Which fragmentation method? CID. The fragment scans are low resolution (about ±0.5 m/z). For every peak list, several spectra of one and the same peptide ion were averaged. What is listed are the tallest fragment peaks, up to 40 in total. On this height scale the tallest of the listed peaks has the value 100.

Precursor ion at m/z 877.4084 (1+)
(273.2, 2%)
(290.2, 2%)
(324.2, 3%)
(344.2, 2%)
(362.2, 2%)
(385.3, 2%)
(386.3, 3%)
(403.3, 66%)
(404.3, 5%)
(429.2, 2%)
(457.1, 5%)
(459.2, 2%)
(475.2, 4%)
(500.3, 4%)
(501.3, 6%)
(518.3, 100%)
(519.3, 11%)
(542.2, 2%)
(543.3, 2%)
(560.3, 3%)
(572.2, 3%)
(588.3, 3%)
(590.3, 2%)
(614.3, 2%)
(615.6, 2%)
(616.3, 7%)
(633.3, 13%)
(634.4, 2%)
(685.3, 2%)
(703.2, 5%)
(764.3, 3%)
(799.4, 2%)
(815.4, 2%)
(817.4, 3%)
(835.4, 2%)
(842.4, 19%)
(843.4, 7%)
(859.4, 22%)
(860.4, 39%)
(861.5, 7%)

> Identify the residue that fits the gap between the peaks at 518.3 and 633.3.
Taking the difference yields 115.0, in agreement with aspartate (D), residue mass 115.0.

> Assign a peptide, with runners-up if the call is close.
LMDDLDR
How sure: 99%
Other candidates: none found

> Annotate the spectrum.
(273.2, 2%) [?]
(290.2, 2%) [?]
(324.2, 3%) [?]
(344.2, 2%) [?]
(362.2, 2%) [?]
(385.3, 2%) [?]
(386.3, 3%) [?]
(403.3, 66%) [y3]
(404.3, 5%) [y3 M+1]
(429.2, 2%) [?]
(457.1, 5%) [?]
(459.2, 2%) [?]
(475.2, 4%) [?]
(500.3, 4%) [?]
(501.3, 6%) [?]
(518.3, 100%) [y4]
(519.3, 11%) [y4 M+1]
(542.2, 2%) [?]
(543.3, 2%) [?]
(560.3, 3%) [?]
(572.2, 3%) [?]
(588.3, 3%) [?]
(590.3, 2%) [?]
(614.3, 2%) [?]
(615.6, 2%) [?]
(616.3, 7%) [?]
(633.3, 13%) [y5]
(634.4, 2%) [y5 M+1]
(685.3, 2%) [b6-H2O]
(703.2, 5%) [?]
(764.3, 3%) [y6]
(799.4, 2%) [?]
(815.4, 2%) [?]
(817.4, 3%) [?]
(835.4, 2%) [?]
(842.4, 19%) [?]
(843.4, 7%) [?]
(859.4, 22%) [parent-H2O]
(860.4, 39%) [parent-NH3]
(861.5, 7%) [?]

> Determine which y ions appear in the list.
y3, y4, y5 and y6.

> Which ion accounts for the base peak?
You are looking at y4 at m/z 518.3, which corresponds to the last 4 residues (DLDR), charge 1+.